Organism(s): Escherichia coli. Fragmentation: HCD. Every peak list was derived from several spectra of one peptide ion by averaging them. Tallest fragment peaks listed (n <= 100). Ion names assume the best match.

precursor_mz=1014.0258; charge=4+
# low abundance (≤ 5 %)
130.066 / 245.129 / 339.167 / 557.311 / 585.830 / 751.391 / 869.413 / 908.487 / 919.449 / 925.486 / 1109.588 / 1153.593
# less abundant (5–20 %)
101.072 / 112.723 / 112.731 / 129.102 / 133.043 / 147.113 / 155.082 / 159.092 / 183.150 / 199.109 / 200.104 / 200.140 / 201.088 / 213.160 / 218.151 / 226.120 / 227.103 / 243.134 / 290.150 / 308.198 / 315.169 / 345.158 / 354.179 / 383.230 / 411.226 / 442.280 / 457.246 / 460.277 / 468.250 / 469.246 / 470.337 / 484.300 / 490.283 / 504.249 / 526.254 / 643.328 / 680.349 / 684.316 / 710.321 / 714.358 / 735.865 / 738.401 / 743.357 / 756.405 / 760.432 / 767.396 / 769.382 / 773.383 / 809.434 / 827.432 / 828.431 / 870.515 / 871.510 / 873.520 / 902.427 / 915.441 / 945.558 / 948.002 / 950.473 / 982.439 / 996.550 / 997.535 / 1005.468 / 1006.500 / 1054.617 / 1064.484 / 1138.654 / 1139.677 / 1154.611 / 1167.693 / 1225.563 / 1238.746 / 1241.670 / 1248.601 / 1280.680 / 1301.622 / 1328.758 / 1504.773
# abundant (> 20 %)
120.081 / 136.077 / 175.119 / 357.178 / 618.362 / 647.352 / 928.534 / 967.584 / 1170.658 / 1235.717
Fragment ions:
175.119  y1
290.150  y2
647.352  y5
760.432  y6
873.520  y7
1170.658  y10
585.830  y10^2+
1241.670  y11
200.104  b2
457.246  b5
643.328  b6
756.405  b7
827.432  b8
315.169  y5-18^2+
1153.593  y10-17
738.401  b7-18
809.434  b8-18
1225.563  b12-18
345.158  int SAW
411.226  int PEAL
101.072  immonium Q
120.081  immonium F
159.092  immonium W
1154.611  y10-17 M+1
Likeliest peptide: AQVSAWIASDDVQVVLITGGTGLTEGDQAPEALLPLFDR
Estimated confidence: 90%
Alternative assignments: nothing close
Modified residues: none | Chemical formula: C180H286N46O60 | Calculated monoisotopic mass: 4052.0742 Da | Matched intensity: 29% | Backbone bonds with an ion: 12 of 38 | From protein: Molybdenum cofactor biosynthesis protein B (moaB, P0AEZ9) | Organism: Escherichia coli | Residues the ladder does not order: A1-Q2, V3-A5, S9-Q28, P30-A32, P35-F37